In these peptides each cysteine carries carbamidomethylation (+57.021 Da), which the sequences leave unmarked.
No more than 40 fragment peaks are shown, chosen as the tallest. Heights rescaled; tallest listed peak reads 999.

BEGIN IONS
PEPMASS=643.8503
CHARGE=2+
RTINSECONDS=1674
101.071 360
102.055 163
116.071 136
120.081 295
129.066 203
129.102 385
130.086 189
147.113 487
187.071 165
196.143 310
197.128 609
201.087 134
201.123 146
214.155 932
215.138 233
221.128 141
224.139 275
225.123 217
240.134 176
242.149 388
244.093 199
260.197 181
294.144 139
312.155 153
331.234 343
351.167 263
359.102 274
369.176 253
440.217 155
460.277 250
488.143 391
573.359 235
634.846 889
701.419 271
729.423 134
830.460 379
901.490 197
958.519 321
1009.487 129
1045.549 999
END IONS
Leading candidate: QLSGAEQLEALK
Probability: 0.99
Alternative assignments: nothing close
Precursor error: -1.3 ppm
Share of listed intensity explained: 71%
Cleavages seen: 10 of 11
Taxon: Homo sapiens
Residues whose order the peaks leave open: Q1-L2
Assigned peaks: 101.071 [a1], 102.055 [immonium E], 129.066 [int(GA)], 129.102 [y1-H2O], 130.086 [y1-NH3], 147.113 [y1], 201.087 [int(AE)], 201.123 [int(LS)], 214.155 [a2], 224.139 [b2-H2O], 225.123 [b2-NH3], 242.149 [b2], 260.197 [y2], 312.155 [b3-NH3], 331.234 [y3], 369.176 [b4-NH3], 440.217 [b5-NH3], 460.277 [y4], 573.359 [y5], 634.846 [prec-H2O(2+)], 701.419 [y6], 830.460 [y7], 901.490 [y8], 958.519 [y9], 1009.487 [b10-H2O], 1045.549 [y10]

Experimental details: Origin (species): Homo sapiens. Sample details: run type: fraction series; strain: Hep3B; material: cells; health: hepatocellular carcinoma; method: Q Exactive, data-dependent LC-MS/MS; fraction: fraction 1. MS2 fragmentation method: HCD.